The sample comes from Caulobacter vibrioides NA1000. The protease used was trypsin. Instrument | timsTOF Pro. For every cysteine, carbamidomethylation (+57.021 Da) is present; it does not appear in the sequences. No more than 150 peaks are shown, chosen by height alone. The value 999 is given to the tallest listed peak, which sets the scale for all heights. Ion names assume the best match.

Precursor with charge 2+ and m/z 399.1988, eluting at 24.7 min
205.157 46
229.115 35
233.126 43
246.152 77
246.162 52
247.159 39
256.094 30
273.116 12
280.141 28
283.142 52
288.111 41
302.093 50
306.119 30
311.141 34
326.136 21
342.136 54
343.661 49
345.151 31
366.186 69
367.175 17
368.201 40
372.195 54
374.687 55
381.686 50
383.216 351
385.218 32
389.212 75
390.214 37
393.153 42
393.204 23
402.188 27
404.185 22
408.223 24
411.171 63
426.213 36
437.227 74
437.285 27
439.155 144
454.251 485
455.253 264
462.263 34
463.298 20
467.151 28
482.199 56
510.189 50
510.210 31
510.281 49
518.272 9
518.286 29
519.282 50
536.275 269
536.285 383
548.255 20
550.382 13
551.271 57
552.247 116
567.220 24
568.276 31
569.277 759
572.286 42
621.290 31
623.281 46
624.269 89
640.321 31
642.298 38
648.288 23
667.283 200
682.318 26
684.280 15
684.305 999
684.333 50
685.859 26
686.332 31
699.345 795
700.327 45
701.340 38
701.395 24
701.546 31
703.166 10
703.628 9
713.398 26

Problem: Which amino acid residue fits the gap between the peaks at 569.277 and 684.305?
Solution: Observed difference: 115.028. Matching residue: aspartate (D). Residue mass: 115.027.

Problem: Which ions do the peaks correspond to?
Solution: 229.115 b2, 246.152 y2, 280.141 internal AHA, 326.136 b3-H2O, 366.186 y3-NH3, 383.216 y3, 437.227 y4-NH3, 439.155 internal DDAH, 454.251 y4, 455.253 y4 isotope, 551.271 y5-H2O, 552.247 b5, 569.277 y5, 623.281 b6, 667.283 y6-NH3, 684.305 y6

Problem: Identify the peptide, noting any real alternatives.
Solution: LDDAHAR (confidence 0.99)